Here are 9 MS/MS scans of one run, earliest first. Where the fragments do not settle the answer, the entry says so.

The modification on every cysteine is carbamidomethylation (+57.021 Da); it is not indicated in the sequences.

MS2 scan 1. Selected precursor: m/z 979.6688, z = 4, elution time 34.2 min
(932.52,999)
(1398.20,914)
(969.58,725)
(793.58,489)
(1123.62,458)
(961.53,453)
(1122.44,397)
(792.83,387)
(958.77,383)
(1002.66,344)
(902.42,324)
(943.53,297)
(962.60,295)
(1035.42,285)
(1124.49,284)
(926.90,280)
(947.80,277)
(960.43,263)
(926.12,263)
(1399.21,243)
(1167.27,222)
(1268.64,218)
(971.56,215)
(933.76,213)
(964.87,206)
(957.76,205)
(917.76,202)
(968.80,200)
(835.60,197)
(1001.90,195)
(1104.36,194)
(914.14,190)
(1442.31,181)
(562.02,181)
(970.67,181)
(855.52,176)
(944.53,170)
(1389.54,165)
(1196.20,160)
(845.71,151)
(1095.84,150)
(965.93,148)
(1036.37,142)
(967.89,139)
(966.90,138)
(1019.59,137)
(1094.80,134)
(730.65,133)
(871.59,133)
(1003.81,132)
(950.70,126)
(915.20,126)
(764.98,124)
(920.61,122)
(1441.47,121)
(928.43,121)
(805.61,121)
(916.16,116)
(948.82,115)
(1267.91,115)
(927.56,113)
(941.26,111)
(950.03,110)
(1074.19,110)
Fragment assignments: 871.59 y17++; 958.77 y19++; 1001.90 y20++; 1123.62 y22++; 1167.27 y23++; 932.52 y28+++; 1441.47 y29++; 961.53 y29+++; 1035.42 b11; 1122.44 b12; 562.02 b12++; 957.76 b20++; 1389.54 b28++; 1104.36 b12-H2O; 1036.37 b11 isotope
Peptide: HGSGSGQSSSYSPYGSGSGWSSSR[+0.9840]GPYESGSGHSSGLGHR (0.40)

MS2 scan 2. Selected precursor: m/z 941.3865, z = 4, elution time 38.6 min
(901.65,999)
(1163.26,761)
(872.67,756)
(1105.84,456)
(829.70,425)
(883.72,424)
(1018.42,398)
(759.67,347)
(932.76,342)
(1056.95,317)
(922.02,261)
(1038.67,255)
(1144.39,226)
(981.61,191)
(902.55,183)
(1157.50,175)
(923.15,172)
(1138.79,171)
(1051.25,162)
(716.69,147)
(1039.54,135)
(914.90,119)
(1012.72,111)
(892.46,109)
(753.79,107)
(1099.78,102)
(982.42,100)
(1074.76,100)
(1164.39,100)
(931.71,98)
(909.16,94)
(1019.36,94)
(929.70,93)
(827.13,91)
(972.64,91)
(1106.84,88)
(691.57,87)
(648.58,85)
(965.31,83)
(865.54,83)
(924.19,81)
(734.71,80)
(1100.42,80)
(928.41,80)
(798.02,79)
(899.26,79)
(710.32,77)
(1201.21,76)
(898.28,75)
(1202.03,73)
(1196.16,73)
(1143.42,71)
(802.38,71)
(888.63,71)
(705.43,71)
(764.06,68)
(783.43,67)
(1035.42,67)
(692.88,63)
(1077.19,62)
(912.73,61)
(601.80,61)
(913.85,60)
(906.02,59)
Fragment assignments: 705.43 y6; 865.54 y7; 802.38 y13++; 901.65 y15++; 981.61 y16++; 1038.67 y17++; 716.69 y18+++; 1138.79 y19++; 759.67 y19+++; 1196.16 y20++; 883.72 y22+++; 922.02 y23+++; 1018.42 y25+++; 1105.84 y27+++; 1163.26 y29+++; 710.32 b6
Peptide: CDGDFDCEDRTDEANCPTKRPEEVCGPTQFR picked at isotope +1 (0.70) or CDGDFDCEDRTDEAN[+0.9840]CPTKRPEEVCGPTQFR (0.15)
Source protein: Basement membrane-specific heparan sulfate proteoglycan core protein (HSPG2, P98160)

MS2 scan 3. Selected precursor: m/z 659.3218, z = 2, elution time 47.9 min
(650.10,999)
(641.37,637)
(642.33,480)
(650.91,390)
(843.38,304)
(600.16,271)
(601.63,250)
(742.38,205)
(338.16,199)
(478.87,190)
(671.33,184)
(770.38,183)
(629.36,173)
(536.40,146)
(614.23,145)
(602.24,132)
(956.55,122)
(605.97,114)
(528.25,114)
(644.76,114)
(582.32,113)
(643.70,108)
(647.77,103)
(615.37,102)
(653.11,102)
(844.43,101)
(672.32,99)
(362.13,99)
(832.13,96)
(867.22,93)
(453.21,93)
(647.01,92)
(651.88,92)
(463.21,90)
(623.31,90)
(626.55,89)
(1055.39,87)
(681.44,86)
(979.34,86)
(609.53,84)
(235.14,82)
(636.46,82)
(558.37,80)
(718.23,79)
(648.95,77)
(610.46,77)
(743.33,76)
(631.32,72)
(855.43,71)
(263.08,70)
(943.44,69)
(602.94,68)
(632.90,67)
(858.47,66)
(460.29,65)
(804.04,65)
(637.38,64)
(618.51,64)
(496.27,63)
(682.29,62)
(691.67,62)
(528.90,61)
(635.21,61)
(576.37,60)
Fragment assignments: 463.21 y4; 600.16 y5; 671.33 y6; 742.38 y7; 843.38 y8; 956.55 y9; 478.87 y9++; 528.25 y10++; 263.08 b2; 362.13 b3; 576.37 b5; 855.43 b8; 582.32 y5-H2O; 558.37 b5-H2O; 629.36 b6-H2O; 235.14 a2; 650.10 precursor-H2O++; 672.32 y6 isotope; 743.33 y7 isotope; 844.43 y8 isotope
Peptide: N[+0.9840]FVLTAAHCAGR (0.98)
Modifications: deamidation on N1; Formula: C56H88N18O17S; Calculated mass: 1316.6296 Da; Explained intensity: 39%; Source protein: Chymase (CMA1, P23946); Residues whose order the peaks leave open: N1-F2, C9-R12

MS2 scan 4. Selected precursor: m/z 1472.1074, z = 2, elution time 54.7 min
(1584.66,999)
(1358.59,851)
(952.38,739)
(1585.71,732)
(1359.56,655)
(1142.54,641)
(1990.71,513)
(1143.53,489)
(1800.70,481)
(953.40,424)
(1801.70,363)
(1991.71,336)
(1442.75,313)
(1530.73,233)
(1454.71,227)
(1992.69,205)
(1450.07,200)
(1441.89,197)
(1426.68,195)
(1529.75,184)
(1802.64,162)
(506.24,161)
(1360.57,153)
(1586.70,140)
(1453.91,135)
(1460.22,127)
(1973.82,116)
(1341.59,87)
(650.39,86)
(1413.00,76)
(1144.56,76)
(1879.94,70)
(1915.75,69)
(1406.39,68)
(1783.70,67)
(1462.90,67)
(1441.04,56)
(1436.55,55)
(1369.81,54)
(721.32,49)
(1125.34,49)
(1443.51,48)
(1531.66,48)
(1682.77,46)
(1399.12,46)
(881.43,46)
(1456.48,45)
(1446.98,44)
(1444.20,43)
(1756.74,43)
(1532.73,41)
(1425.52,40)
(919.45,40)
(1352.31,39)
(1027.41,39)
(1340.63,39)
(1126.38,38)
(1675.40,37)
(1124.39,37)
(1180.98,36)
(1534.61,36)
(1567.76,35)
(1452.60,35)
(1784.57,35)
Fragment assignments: 650.39 y6; 721.32 y7; 881.43 y8; 952.38 y9; 1584.66 y15; 1800.70 y17; 1915.75 y18; 506.24 b4; 1027.41 b8; 1142.54 b9; 1358.59 b11; 1990.71 b17; 1567.76 y15-NH3; 1682.77 y16-NH3; 1783.70 y17-NH3; 1124.39 b9-H2O; 1125.34 b9-NH3; 1340.63 b11-H2O; 1341.59 b11-NH3; 1973.82 b17-NH3; 953.40 y9 isotope; 1126.38 b9-NH3 isotope; 1143.53 b9 isotope; 1359.56 b11 isotope; 1585.71 y15 isotope; 1784.57 y17-NH3 isotope; 1801.70 y17 isotope; 1991.71 b17 isotope
Peptide: RFSDTCFLDTDGQATCDACAPGYTGR picked at isotope +1 (0.90)
Modifications: only the fixed ones; Formula: C120H180N36O45S3; Calculated mass: 2941.2065 Da; Explained intensity: 69%; Source protein: Basement membrane-specific heparan sulfate proteoglycan core protein (HSPG2, P98160); Residues whose order the peaks leave open: R1-D4, T5-L8, T10-D11, G12-D17, P21-R26

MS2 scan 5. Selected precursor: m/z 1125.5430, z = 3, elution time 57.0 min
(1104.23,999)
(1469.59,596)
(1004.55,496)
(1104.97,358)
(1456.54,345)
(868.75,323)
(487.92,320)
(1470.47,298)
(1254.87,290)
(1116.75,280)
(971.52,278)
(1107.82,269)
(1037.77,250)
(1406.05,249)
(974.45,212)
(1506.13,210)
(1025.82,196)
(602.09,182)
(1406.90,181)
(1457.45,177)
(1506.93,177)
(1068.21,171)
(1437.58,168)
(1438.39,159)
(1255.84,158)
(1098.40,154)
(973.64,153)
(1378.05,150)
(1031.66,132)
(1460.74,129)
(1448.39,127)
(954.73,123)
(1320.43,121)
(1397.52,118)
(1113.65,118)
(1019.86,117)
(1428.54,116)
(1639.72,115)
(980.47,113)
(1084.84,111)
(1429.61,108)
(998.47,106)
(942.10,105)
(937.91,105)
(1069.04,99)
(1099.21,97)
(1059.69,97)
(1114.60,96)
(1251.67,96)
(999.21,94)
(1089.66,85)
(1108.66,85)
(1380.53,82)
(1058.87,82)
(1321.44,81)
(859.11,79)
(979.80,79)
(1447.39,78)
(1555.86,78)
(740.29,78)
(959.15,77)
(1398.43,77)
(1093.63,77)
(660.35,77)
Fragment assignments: 660.35 y6; 974.45 y9; 487.92 y9++; 1089.66 y10; 602.09 y11++; 868.75 y16++; 954.73 y18++; 1068.21 y20++; 1254.87 y24++; 1320.43 y25++; 1378.05 y26++; 1406.05 y27++; 1456.54 y28++; 1506.13 y29++; 1555.86 y30++; 1037.77 y30+++; 1639.72 b16; 1251.67 b24++; 1116.75 y21-H2O++
Peptide: TYVVTGN[+0.9840]MGSNDKVGDFVATDLDTGRPSTTVR (0.40) or TYVVTGNMGSN[+0.9840]DKVGDFVATDLDTGRPSTTVR (0.30)

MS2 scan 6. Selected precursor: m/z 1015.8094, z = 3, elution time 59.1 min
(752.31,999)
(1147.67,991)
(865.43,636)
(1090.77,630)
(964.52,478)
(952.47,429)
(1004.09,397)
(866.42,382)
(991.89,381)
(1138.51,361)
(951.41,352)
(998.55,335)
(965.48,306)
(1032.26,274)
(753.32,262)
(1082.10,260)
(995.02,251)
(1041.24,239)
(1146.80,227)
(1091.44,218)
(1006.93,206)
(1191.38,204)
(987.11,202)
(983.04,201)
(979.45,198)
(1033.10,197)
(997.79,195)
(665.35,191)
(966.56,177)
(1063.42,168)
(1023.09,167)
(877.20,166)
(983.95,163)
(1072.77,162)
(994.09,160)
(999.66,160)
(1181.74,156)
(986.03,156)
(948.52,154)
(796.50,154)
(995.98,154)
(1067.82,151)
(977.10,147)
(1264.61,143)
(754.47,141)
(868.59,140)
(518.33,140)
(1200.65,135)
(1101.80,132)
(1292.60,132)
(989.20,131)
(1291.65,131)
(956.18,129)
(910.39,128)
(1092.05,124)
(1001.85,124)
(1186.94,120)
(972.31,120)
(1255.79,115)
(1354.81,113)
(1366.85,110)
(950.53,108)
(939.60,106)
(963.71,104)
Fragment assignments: 518.33 y4; 665.35 y5; 752.31 y6; 865.43 y7; 964.52 y8; 1063.42 y9; 1090.77 y20++; 1292.60 b11; 948.52 b17++; 991.89 b18++; 1191.38 b22++; 939.60 b17-H2O++; 983.04 b18-H2O++; 1255.79 b23-H2O++; 1264.61 b23++ or a11; 965.48 y8 isotope
Peptide: HLN[+0.9840]EEELGQLQTQASDTSVVLSM[+15.9949]DNNR (0.90)
Modifications: deamidation on N3 and oxidation on M23; Formula: C123H201N37O51S; Calculated mass: 3044.3993 Da; Explained intensity: 33%; Source protein: Keratin, type II cytoskeletal 78 (KRT78, Q8N1N4); Residues whose order the peaks leave open: H1-L7, G8-Q11, T12-T17, D24-R27

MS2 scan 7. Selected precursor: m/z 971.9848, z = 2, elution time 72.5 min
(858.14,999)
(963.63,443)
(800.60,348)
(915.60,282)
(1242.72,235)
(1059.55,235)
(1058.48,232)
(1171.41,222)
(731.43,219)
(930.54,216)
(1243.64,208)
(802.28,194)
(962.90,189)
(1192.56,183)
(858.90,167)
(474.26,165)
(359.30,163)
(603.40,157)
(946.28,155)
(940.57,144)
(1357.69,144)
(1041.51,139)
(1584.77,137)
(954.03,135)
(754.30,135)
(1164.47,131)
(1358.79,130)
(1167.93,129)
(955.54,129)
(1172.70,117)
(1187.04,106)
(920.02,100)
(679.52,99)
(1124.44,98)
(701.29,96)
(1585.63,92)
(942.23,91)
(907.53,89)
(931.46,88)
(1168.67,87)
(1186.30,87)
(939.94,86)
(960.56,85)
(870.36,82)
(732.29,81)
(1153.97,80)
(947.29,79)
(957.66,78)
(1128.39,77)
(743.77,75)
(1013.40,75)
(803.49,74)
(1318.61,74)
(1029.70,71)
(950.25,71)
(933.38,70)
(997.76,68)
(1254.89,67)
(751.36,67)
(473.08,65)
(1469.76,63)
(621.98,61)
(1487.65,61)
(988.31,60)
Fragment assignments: 359.30 y3; 474.26 y4; 603.40 y5; 731.43 y6; 930.54 y8; 1058.48 y9; 1242.72 y11; 621.98 y11++; 1357.69 y12; 679.52 y12++; 743.77 y13++; 800.60 y14++; 858.14 y15++; 915.60 y16++; 701.29 b6; 1013.40 b9; 1584.77 b14; 754.30 b7-H2O; 1124.44 b10-NH3; 962.90 precursor-H2O++; 732.29 y6 isotope; 931.46 y8 isotope; 1243.64 y11 isotope; 1358.79 y12 isotope; 1585.63 b14 isotope
Peptide: LN[+0.9840]DLEDALQQAKEDLAR (0.95)
Modifications: deamidation on N2; Formula: C81H135N23O32; Calculated mass: 1941.9643 Da; Explained intensity: 51%; Source protein: Keratin, type II cytoskeletal 1 (KRT1, P04264); Residues whose order the peaks leave open: A7-L8, Q10-A11, L15-R17

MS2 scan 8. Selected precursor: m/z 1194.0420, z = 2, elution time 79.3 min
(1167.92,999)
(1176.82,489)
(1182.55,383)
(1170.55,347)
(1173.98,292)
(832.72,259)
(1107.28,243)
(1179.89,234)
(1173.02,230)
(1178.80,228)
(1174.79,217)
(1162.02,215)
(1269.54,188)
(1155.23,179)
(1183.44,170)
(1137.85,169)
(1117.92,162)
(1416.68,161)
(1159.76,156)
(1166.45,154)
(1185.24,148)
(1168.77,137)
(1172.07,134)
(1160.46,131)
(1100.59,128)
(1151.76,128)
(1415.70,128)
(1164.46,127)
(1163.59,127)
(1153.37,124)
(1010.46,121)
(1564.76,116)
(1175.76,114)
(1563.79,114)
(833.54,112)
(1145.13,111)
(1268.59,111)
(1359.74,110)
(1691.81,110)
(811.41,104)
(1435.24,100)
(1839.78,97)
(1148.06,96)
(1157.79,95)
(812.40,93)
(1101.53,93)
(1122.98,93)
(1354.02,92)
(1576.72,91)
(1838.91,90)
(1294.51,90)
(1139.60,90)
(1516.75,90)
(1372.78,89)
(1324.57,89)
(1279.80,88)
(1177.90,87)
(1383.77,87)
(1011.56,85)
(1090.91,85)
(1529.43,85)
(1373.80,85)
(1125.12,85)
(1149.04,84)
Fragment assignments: 811.41 y7; 1269.54 y11; 1416.68 y12; 1563.79 y13; 1691.81 y14; 1838.91 y15; 1576.72 b13; 1100.59 b9-H2O; 1185.24 precursor-H2O++; 1564.76 y13 isotope; 1839.78 y15 isotope
Peptide: ENAAYFQFFEEAQ[+0.9840]STEAYLK (0.35) or ENAAYFQ[+0.9840]FFEEAQSTEAYLK (0.35)

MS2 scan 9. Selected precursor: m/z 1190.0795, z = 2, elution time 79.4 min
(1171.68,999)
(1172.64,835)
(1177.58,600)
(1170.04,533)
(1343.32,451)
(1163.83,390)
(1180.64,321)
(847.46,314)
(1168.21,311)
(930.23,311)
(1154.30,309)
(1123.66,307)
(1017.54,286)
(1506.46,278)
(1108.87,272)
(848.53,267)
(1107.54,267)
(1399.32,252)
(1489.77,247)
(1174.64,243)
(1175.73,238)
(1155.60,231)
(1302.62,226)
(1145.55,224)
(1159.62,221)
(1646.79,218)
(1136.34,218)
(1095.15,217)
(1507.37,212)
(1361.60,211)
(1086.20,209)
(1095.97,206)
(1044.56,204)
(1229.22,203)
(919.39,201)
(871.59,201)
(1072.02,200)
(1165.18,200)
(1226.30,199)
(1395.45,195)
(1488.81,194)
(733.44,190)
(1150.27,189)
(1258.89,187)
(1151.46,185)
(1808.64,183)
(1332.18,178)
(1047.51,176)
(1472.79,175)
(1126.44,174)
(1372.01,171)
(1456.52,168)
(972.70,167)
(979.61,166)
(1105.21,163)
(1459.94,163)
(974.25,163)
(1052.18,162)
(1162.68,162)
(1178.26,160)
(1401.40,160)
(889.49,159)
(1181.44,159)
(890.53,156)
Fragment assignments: 733.44 y6; 919.39 y8; 1177.58 y10; 1361.60 y12; 1489.77 y13; 1646.79 b15; 1159.62 y10-H2O; 1472.79 y13-NH3; 1180.64 precursor-H2O++
Peptide: LASYLDKVQALEEAN[+0.9840]NDLEN[+0.9840]K (0.30) or LASYLDKVQALEEAN[+0.9840]N[+0.9840]DLENK (0.20)

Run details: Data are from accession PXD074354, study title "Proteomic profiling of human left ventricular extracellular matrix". The sample originates from Homo sapiens. Pooled decellularized ECM extracted with 4 M GuHCl into soluble (deglycosylated, precipitated) and insoluble fractions; urea denaturation, DTT/IAA, Lys-C/trypsin digestion (plus elastase for insoluble), C18 desalting; EASY-nLC 1200 with Exactive Plus Orbitrap. Experimental condition: material: decellularized left ventricular extracellular matrix (pooled). Digestion protease: trypsin. The method of fragmentation was CID. The fragment scans are low resolution (about ±0.5 m/z).